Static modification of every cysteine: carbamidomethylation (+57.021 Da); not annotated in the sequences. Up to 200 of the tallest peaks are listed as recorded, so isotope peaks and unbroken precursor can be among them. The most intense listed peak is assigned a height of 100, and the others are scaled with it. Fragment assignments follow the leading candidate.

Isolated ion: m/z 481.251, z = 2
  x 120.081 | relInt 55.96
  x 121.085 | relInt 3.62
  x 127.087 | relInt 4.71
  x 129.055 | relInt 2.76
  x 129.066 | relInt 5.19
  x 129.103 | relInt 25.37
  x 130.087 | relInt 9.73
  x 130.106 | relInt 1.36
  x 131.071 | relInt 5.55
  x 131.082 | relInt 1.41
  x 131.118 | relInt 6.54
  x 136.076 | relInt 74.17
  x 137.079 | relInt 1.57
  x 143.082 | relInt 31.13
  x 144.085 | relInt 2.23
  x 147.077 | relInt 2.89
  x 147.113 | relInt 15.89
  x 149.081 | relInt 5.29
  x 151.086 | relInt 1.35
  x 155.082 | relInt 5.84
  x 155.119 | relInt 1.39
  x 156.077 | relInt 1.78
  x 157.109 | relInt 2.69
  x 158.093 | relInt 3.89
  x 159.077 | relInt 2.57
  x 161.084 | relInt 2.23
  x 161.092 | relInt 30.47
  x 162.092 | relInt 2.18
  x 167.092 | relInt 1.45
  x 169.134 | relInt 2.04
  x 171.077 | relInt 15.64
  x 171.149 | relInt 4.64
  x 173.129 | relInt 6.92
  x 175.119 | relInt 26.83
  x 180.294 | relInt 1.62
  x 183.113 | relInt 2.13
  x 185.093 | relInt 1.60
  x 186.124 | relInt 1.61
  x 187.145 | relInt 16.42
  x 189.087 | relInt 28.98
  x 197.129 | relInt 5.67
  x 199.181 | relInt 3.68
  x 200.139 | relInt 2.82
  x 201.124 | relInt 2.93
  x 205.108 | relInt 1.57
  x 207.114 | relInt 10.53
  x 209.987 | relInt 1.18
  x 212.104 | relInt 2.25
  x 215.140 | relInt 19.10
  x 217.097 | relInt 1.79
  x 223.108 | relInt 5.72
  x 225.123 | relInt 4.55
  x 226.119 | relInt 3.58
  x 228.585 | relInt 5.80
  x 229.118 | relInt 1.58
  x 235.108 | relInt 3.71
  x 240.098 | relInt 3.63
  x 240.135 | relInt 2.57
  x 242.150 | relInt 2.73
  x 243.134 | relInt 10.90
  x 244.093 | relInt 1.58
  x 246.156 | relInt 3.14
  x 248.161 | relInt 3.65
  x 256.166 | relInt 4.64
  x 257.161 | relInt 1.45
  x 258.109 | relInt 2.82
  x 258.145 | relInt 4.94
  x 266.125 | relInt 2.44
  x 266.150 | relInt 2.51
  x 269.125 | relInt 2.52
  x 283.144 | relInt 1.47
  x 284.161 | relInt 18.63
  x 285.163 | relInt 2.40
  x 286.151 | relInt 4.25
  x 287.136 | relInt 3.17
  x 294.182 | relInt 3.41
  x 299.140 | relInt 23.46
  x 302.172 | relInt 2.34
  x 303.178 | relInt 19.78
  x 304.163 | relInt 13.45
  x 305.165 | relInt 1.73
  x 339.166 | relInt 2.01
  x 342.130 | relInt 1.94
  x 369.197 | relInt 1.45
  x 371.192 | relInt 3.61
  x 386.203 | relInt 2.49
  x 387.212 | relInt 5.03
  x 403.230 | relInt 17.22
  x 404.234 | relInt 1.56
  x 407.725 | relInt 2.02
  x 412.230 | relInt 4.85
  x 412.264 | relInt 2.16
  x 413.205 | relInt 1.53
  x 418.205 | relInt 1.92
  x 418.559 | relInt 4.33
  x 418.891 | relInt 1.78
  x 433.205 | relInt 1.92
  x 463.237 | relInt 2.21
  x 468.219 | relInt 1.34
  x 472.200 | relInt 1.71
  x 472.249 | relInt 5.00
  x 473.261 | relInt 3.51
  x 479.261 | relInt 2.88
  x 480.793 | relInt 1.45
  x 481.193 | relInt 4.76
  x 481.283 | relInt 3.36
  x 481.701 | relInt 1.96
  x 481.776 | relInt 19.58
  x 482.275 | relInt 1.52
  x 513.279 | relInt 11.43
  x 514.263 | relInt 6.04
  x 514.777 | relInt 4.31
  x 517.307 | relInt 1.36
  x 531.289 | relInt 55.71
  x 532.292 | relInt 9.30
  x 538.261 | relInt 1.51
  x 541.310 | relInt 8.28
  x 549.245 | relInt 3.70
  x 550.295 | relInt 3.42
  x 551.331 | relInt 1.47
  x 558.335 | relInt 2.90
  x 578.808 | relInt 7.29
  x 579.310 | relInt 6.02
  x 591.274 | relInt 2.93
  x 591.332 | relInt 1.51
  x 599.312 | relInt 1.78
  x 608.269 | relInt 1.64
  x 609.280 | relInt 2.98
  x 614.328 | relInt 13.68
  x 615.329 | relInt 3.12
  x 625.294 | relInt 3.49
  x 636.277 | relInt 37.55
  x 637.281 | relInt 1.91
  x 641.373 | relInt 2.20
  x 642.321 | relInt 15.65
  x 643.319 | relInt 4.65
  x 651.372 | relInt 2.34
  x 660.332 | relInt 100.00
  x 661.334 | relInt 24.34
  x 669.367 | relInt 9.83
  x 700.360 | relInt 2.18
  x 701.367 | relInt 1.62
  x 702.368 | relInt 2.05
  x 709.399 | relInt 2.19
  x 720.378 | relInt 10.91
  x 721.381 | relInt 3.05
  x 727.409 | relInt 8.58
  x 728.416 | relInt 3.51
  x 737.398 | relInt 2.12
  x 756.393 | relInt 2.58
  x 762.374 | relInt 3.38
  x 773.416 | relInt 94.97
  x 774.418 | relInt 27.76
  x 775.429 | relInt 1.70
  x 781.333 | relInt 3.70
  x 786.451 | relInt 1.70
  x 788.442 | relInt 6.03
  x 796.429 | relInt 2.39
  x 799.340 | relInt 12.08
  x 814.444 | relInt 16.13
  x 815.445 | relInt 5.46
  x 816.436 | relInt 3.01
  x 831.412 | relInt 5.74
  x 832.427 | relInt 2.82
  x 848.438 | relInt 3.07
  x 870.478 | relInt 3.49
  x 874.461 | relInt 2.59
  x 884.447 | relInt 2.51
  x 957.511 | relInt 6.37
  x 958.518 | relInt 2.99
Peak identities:
- 175.12: y1+
- 304.16: y2+
- 403.23: y3+
- 531.29: y4+
- 266.15: y4++
- 660.33: y5+
- 773.42: y6+
- 387.21: y6++
- 874.46: y7+
- 189.09: b2+
- 302.17: b3+
- 157.11: y1-H2O+
- 158.09: y1-NH3+
- 286.15: y2-H2O+
- 287.14: y2-NH3+
- 386.20: y3-NH3+
- 513.28: y4-H2O+
- 514.26: y4-NH3+
- 642.32: y5-H2O+
- 756.39: y6-NH3+
- 171.08: b2-H2O+
- 284.16: b3-H2O+
- 413.21: b4-H2O+
- 161.09: a2+
- 472.25: precursor-H2O++
- 187.15: int(TL-CO)
- 197.13: int(TL-H2O)
- 201.12: int(VE-CO)
- 215.14: int(TL)
- 225.12: int(LE-H2O)
- 229.12: int(VE)
- 240.10: int(EQ-H2O)
- 243.13: int(LE)
- 258.11: int(EQ)
- 371.19: int(LEQ)
- 285.16: b3-H2O+ 13C
- 305.17: y2+ 13C
- 404.23: y3+ 13C
- 532.29: y4+ 13C
- 661.33: y5+ 13C
- 774.42: y6+ 13C
Leading candidate: STLEQVER - almost certain, 99%
Formula: C39H68N12O16 | Intensity explained: 45% | Bond coverage: 7 of 7 | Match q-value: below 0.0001 | Protein match: Centrosome-associated protein CEP250 (CEP250, Q9BV73) | Protein positions: 2298-2305 | Observed mass: 960.487 Da | Stretches of unproven order: none

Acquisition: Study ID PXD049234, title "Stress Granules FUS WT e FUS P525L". Species sampled: Homo sapiens. The study characterises the protein content of stress granules in a neural human cell model carrying wild-type FUS or the ALS-linked FUS P525L mutant. Stress granules induced by arsenite were immunoprecipitated through GFP-tagged G3BP1, with beads-only controls, in triplicate. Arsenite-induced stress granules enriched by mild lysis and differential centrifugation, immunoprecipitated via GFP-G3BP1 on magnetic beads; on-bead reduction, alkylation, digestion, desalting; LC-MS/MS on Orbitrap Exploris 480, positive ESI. The sample: material: stress granule immunoprecipitate; genotype: FUS P525L; treatment: anti-GFP pull-down (GFP-G3BP1); stress: sodium arsenite 0.5 mM. Digest: trypsin. Fragmentation was carried out by HCD, with Orbitrap Exploris 480 as the instrument.